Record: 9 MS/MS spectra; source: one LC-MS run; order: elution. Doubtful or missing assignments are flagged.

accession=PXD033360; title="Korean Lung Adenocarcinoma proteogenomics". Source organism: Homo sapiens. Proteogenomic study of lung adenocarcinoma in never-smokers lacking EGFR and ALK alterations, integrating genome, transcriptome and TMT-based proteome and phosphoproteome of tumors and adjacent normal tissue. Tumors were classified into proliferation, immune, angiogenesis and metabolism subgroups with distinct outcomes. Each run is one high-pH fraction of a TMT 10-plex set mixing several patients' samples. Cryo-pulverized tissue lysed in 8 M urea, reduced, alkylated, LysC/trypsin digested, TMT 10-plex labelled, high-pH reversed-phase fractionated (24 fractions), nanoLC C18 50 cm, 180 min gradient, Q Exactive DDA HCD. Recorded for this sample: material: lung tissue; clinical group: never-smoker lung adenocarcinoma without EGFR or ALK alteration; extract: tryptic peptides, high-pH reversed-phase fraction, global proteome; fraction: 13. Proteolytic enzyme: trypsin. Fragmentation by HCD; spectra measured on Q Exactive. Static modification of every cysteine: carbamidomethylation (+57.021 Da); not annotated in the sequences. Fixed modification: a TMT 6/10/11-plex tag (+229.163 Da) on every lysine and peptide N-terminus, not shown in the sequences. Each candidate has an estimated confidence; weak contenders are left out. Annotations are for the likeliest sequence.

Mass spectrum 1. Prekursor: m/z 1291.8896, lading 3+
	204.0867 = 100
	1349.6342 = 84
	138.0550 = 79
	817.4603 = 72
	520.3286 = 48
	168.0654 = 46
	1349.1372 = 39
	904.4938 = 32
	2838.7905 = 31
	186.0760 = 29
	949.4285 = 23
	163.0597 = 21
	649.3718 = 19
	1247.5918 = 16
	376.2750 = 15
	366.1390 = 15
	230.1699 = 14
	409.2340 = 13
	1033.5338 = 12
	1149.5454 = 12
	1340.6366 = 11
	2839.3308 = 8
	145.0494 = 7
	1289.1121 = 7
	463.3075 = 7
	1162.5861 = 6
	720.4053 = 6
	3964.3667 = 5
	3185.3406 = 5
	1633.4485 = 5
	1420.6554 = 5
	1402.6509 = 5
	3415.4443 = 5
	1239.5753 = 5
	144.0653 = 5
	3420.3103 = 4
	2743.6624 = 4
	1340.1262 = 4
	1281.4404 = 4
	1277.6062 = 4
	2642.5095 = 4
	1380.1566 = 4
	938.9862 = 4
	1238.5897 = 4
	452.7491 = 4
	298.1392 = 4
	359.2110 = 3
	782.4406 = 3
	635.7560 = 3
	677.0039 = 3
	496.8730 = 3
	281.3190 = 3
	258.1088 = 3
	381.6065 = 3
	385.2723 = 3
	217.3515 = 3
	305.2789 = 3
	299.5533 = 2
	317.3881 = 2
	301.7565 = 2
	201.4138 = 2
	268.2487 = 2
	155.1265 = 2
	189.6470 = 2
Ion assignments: 376.2750 = y1+ | 463.3075 = y2+ | 520.3286 = y3+ | 649.3718 = y4+ | 720.4053 = y5+ | 817.4603 = y6+ | 409.2340 = y6++ | 904.4938 = y7+ | 452.7491 = y7++ | 1033.5338 = y8+ | 1162.5861 = y9+ | 1420.6554 = y11+ | 359.2110 = b1+ | 1402.6509 = y11-H2O+ | 138.0550 = HexNAc fragment oxonium | 144.0653 = HexNAc fragment oxonium | 168.0654 = HexNAc-2H2O oxonium | 186.0760 = HexNAc-H2O oxonium | 204.0867 = HexNAc oxonium | 366.1390 = HexHexNAc oxonium | 1247.5918 = Y0++ | 1349.1372 = Y1++ | 258.1088 = internal QE | 298.1392 = internal PAE | 230.1699 = tag ion | 1349.6342 = Y1++ 13C
First choice: EN[Glycan:HexNAc2Hex6]GTDTVQEEEESPAEGSK picked at isotope +1 (strong, 90%)
Cleavages seen: 11 of 18; Protein's organism: Homo sapiens; Residues the ladder does not order: N2-Q8

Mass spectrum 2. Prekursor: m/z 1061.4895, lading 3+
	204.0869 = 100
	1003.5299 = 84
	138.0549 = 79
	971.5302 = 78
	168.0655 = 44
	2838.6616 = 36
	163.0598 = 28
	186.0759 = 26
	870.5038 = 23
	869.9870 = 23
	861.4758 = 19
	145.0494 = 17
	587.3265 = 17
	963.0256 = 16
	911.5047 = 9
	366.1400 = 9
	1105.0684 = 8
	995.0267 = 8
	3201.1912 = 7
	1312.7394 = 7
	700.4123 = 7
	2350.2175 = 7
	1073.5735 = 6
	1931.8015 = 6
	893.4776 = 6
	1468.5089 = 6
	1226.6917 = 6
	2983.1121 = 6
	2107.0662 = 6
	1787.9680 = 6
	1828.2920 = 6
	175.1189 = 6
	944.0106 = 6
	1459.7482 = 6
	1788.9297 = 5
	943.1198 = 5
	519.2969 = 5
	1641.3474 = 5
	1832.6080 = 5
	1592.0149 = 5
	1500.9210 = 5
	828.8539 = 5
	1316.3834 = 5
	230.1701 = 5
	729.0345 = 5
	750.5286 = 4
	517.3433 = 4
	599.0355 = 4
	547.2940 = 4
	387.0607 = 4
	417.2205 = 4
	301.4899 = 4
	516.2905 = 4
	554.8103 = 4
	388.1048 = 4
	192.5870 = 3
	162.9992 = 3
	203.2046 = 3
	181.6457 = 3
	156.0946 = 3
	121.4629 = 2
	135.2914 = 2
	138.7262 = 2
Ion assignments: 175.1189 = y1+ | 417.2205 = y3+ | 516.2905 = y4+ | 587.3265 = y5+ | 700.4123 = y6+ | 870.5038 = y8+ | 1312.7394 = y12+ | 1459.7482 = y13+ | 138.0549 = HexNAc fragment oxonium | 168.0655 = HexNAc-2H2O oxonium | 186.0759 = HexNAc-H2O oxonium | 204.0869 = HexNAc oxonium | 366.1400 = HexHexNAc oxonium | 1003.5299 = Y1++ | 1105.0684 = Y2++ | 230.1701 = tag ion
First choice: N[Glycan:HexNAc2Hex6]M[Oxidation]SNQLGLLAVNQR picked at isotope +1 (strong, 90%)
Cleavages seen: 8 of 13; Protein's organism: Homo sapiens; Residues the ladder does not order: S3-L6, G7-L8, N12-Q13

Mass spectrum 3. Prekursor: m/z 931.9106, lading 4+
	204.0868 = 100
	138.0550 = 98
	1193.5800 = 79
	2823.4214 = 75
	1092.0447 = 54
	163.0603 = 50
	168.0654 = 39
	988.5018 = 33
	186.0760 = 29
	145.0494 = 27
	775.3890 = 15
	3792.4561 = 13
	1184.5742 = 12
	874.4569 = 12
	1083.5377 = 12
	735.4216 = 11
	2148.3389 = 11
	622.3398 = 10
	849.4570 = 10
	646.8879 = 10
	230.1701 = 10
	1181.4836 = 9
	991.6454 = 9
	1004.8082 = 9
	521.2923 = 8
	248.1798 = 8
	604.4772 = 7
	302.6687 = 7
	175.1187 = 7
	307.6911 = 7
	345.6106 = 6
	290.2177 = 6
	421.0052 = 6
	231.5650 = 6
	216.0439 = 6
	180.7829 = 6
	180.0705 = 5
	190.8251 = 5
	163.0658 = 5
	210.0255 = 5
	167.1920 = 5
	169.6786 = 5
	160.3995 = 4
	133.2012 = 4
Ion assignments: 175.1187 = y1+ | 775.3890 = y6+ | 874.4569 = y7+ | 988.5018 = y8+ | 521.2923 = b2+ | 622.3398 = b3+ | 735.4216 = b4+ | 138.0550 = HexNAc fragment oxonium | 168.0654 = HexNAc-2H2O oxonium | 186.0760 = HexNAc-H2O oxonium | 204.0868 = HexNAc oxonium | 1092.0447 = Y0++ | 1193.5800 = Y1++ | 230.1701 = tag ion
First choice: YQTLN[Glycan:HexNAc2Hex7]CSVNVNCVNIR picked at isotope +1 (strong, 90%)
Cleavages seen: 7 of 15; Protein's organism: Homo sapiens; Residues the ladder does not order: Y1-Q2, N5-V8, N11-I15

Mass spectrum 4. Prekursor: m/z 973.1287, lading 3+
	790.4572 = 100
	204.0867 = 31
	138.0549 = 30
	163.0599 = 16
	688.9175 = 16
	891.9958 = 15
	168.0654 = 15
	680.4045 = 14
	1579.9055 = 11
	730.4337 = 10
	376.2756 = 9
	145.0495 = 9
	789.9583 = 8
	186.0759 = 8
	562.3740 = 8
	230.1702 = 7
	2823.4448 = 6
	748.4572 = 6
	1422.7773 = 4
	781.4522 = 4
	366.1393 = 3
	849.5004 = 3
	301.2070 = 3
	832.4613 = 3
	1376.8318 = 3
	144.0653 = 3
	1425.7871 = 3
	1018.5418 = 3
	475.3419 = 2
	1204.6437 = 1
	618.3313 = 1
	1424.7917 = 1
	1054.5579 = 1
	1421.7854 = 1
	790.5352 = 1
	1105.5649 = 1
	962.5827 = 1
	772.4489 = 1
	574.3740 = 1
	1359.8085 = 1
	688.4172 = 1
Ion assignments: 376.2756 = y1+ | 475.3419 = y2+ | 562.3740 = y3+ | 748.4572 = y4+ | 849.5004 = y5+ | 962.5827 = y6+ | 301.2070 = b1+ | 138.0549 = HexNAc fragment oxonium | 144.0653 = HexNAc fragment oxonium | 168.0654 = HexNAc-2H2O oxonium | 186.0759 = HexNAc-H2O oxonium | 204.0867 = HexNAc oxonium | 366.1393 = HexHexNAc oxonium | 688.9175 = Y0++ | 790.4572 = Y1++ | 891.9958 = Y2++ | 1376.8318 = Y0+ | 1579.9055 = Y1+ | 230.1702 = tag ion
First choice: AN[Glycan:HexNAc2Hex7]LTWSVK (strong, 90%)
Error: +4.4 ppm; Cleavages seen: 7 of 7; Protein's organism: Homo sapiens; Residues the ladder does not order: none

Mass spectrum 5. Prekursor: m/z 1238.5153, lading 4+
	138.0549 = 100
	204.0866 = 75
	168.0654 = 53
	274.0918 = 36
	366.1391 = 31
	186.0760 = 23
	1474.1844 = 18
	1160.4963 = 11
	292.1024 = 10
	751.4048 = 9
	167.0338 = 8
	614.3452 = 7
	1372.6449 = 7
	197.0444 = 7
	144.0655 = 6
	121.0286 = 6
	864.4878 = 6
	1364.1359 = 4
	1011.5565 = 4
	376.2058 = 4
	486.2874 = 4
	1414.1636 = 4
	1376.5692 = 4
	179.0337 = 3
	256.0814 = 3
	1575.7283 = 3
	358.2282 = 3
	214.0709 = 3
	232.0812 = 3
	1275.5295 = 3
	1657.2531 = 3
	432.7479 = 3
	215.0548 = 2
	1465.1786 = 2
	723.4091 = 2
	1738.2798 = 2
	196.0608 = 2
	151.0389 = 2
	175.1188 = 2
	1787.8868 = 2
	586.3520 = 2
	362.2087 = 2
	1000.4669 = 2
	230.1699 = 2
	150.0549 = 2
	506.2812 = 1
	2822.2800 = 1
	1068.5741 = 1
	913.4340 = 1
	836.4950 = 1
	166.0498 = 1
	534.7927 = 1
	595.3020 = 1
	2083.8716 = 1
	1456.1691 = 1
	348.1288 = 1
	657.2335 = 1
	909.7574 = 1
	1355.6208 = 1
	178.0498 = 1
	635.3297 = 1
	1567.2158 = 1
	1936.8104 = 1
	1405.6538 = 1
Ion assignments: no ion series assigned
First choice: not identified

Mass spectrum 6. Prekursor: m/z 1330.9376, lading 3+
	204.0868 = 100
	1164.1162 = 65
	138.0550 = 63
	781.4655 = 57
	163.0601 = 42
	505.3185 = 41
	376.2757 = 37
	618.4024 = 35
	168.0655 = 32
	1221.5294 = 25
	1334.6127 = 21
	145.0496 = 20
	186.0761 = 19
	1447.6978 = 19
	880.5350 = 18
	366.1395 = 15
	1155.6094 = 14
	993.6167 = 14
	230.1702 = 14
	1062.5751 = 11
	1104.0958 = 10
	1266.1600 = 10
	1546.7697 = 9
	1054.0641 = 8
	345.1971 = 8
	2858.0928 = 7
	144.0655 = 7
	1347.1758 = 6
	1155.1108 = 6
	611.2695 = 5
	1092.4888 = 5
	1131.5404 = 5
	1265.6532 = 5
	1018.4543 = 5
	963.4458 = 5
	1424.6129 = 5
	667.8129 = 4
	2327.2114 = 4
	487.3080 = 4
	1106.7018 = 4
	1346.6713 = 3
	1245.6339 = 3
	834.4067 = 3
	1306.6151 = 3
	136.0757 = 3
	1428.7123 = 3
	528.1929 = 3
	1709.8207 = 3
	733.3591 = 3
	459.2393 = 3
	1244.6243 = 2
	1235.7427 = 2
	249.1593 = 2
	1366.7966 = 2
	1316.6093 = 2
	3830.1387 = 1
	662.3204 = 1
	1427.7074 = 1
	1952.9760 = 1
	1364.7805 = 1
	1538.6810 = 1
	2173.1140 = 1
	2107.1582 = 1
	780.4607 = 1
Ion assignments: 376.2757 = y1+ | 505.3185 = y2+ | 618.4024 = y3+ | 781.4655 = y4+ | 880.5350 = y5+ | 993.6167 = y6+ | 1106.7018 = y7+ | 1235.7427 = y8+ | 1364.7805 = y9+ | 345.1971 = b1+ | 459.2393 = b2+ | 1018.4543 = b7+ | 1131.5404 = b8+ | 1244.6243 = b9+ | 487.3080 = y2-H2O+ | 138.0550 = HexNAc fragment oxonium | 144.0655 = HexNAc fragment oxonium | 168.0655 = HexNAc-2H2O oxonium | 186.0761 = HexNAc-H2O oxonium | 204.0868 = HexNAc oxonium | 366.1395 = HexHexNAc oxonium | 528.1929 = Hex2HexNAc oxonium | 1062.5751 = Y0++ | 1164.1162 = Y1++ | 1265.6532 = Y2++ | 1346.6713 = Y3++ | 1427.7074 = Y4++ | 2327.2114 = Y1+ | 136.0757 = Imm-Y | 230.1702 = tag ion | 1245.6339 = b9+ 13C | 1266.1600 = Y2++ 13C | 1347.1758 = Y3++ 13C
First choice: DN[Glycan:HexNAc2Hex9]ATEEEILVYLEK picked at isotope +2 (strong, 90%)
Cleavages seen: 11 of 13; Protein's organism: Homo sapiens; Residues the ladder does not order: A3-E5

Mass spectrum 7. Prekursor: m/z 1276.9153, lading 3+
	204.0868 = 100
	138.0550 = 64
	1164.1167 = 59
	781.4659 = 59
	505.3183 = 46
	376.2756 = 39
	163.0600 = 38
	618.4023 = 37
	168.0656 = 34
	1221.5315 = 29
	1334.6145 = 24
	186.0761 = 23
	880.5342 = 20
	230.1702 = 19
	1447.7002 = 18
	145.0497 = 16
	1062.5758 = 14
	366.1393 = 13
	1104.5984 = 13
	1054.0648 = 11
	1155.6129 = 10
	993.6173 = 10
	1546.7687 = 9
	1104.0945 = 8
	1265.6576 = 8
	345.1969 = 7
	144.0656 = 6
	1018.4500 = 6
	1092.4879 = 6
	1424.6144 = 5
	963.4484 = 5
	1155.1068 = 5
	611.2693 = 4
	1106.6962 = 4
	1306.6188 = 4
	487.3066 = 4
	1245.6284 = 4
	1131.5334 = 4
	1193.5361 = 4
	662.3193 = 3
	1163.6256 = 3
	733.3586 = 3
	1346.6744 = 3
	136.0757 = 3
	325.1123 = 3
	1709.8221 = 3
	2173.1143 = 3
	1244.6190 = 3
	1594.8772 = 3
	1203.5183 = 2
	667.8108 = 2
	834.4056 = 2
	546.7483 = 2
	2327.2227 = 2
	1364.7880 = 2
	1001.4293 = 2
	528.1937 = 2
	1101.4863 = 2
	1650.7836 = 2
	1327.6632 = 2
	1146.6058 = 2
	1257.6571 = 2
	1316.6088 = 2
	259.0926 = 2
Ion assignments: 376.2756 = y1+ | 505.3183 = y2+ | 618.4023 = y3+ | 781.4659 = y4+ | 880.5342 = y5+ | 993.6173 = y6+ | 1106.6962 = y7+ | 1364.7880 = y9+ | 1594.8772 = y11+ | 345.1969 = b1+ | 1018.4500 = b7+ | 1131.5334 = b8+ | 1244.6190 = b9+ | 487.3066 = y2-H2O+ | 1001.4293 = b7-NH3+ | 138.0550 = HexNAc fragment oxonium | 144.0656 = HexNAc fragment oxonium | 168.0656 = HexNAc-2H2O oxonium | 186.0761 = HexNAc-H2O oxonium | 204.0868 = HexNAc oxonium | 366.1393 = HexHexNAc oxonium | 528.1937 = Hex2HexNAc oxonium | 1062.5758 = Y0++ | 1164.1167 = Y1++ | 1265.6576 = Y2++ | 1346.6744 = Y3++ | 2327.2227 = Y1+ | 259.0926 = internal EE | 136.0757 = Imm-Y | 230.1702 = tag ion | 1245.6284 = b9+ 13C
First choice: DN[Glycan:HexNAc2Hex8]ATEEEILVYLEK picked at isotope +2 (strong, 90%)
Cleavages seen: 10 of 13; Protein's organism: Homo sapiens; Residues the ladder does not order: N2-A3, T4-E5

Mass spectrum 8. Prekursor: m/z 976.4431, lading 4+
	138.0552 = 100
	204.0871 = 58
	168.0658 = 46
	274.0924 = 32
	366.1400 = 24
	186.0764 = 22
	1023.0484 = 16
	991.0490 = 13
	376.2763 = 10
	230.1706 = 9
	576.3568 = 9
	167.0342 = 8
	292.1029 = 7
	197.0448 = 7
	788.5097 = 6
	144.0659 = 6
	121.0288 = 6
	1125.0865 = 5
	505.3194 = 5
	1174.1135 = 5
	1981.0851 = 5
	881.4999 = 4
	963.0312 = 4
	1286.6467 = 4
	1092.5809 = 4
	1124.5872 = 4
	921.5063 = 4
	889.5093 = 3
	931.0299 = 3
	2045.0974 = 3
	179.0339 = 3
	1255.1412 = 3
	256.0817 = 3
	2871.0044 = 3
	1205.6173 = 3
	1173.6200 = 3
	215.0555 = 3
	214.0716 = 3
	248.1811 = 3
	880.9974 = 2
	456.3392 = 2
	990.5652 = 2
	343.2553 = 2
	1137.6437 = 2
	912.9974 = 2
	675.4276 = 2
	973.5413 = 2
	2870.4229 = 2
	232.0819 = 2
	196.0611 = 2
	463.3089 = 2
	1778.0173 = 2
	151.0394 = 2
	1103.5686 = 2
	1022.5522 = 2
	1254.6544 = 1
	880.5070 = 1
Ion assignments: 376.2763 = y1+ | 505.3194 = y2+ | 576.3568 = y3+ | 675.4276 = y4+ | 788.5097 = y5+ | 990.5652 = y7+ | 1137.6437 = y8+ | 973.5413 = y7-NH3+ | 138.0552 = HexNAc fragment oxonium | 144.0659 = HexNAc fragment oxonium | 168.0658 = HexNAc-2H2O oxonium | 186.0764 = HexNAc-H2O oxonium | 204.0871 = HexNAc oxonium | 366.1400 = HexHexNAc oxonium | 921.5063 = Y0++ | 1023.0484 = Y1++ | 1124.5872 = Y2++ | 1205.6173 = Y3++ | 1286.6467 = Y4++ | 2045.0974 = Y1+ | 230.1706 = tag ion | 1125.0865 = Y2++ 13C
First choice: NM[Oxidation]TLFSDLVAEK with an N-glycan of about 2061 Da, composition not settled (strong, 90%)

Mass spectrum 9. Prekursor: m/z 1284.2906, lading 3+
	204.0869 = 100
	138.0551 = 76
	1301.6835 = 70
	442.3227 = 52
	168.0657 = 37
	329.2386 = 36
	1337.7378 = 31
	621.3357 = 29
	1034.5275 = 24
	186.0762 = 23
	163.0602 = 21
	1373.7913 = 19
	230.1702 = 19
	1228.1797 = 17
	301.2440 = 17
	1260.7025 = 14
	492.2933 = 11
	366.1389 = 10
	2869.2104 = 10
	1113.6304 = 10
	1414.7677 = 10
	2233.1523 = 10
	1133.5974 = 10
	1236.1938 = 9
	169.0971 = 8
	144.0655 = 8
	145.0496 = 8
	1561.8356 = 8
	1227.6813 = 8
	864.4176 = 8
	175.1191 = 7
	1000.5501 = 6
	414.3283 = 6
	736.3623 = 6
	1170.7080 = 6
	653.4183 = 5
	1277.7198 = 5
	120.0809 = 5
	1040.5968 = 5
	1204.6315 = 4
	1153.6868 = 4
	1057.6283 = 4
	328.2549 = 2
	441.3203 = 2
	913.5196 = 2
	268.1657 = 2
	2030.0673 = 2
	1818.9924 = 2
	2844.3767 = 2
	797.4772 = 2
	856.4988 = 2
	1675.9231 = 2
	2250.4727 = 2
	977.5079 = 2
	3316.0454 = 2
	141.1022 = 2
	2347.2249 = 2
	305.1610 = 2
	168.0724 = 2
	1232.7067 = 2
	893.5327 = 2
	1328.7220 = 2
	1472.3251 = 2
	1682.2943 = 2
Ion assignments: 175.1191 = y1+ | 492.2933 = y4+ | 621.3357 = y5+ | 736.3623 = y6+ | 864.4176 = y7+ | 977.5079 = y8+ | 1034.5275 = y9+ | 1133.5974 = y10+ | 1204.6315 = y11+ | 1301.6835 = y12+ | 1414.7677 = y13+ | 1561.8356 = y14+ | 2030.0673 = y19+ | 329.2386 = b1+ | 442.3227 = b2+ | 653.4183 = b4+ | 797.4772 = b6+ | 1057.6283 = b8+ | 1170.7080 = b9+ | 305.1610 = y2-NH3+ | 893.5327 = b7-NH3+ | 1040.5968 = b8-NH3+ | 1153.6868 = b9-NH3+ | 301.2440 = a1+ | 414.3283 = a2+ | 138.0551 = HexNAc fragment oxonium | 144.0655 = HexNAc fragment oxonium | 168.0657 = HexNAc-2H2O oxonium | 186.0762 = HexNAc-H2O oxonium | 204.0869 = HexNAc oxonium | 366.1389 = HexHexNAc oxonium | 1236.1938 = Y0++ | 1337.7378 = Y1++ | 141.1022 = internal PA-CO | 169.0971 = internal PA | 268.1657 = internal PAV | 120.0809 = Imm-F | 230.1702 = tag ion
First choice: VLPN[Glycan:HexNAc2Hex6]GSLFLPAVGIQDEGIFR picked at isotope +1 (strong, 90%)
Cleavages seen: 16 of 20; Protein's organism: Homo sapiens; Residues the ladder does not order: P3-N4, G5-S6, G18-F20